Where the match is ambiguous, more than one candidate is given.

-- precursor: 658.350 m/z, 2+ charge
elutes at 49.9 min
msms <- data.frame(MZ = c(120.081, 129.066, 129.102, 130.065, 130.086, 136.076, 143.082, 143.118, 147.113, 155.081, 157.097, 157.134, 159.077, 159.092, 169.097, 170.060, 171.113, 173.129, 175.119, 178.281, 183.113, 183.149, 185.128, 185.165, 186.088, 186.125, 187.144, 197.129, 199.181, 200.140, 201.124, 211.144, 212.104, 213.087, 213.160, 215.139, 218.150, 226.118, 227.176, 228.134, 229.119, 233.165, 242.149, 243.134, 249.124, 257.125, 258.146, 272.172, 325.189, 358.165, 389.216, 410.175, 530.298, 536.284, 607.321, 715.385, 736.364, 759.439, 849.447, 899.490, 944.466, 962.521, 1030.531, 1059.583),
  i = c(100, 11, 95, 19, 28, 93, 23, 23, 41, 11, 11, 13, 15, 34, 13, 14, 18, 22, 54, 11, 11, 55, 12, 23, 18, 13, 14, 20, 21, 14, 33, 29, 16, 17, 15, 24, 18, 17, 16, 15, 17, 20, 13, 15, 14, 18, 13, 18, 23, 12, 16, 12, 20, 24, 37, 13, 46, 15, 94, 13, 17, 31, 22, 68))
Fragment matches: y1 +K (147.113), y2 +A (218.150), y4 +GN (389.216), y5 +F (536.284), y6 +A (607.321), y7 +E (736.364), y8 +L (849.447), y10 +PI (1059.583), y10(2+) (530.298), b2 +AA (143.082), b3 +N (257.125), y1-18 (129.102), y1-17 (130.086), y2-18 (200.140), y2-17 (201.124), int NPI (325.189), imm(F) (120.081)
What it could be:
#1 AANPILEAFGNAK (high, 90%)
Calculated mass: 1314.6932 Da
Intensity explained: 42%
Bonds covered: 9 of 12
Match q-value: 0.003
Cleavage: one end was not made by the enzyme
Order not shown by the fragments: P4-I5, G10-N11

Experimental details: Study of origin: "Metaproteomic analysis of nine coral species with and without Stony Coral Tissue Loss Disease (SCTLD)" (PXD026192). The digest was prepared with trypsin. The instrument in this experiment was Orbitrap Fusion Lumos.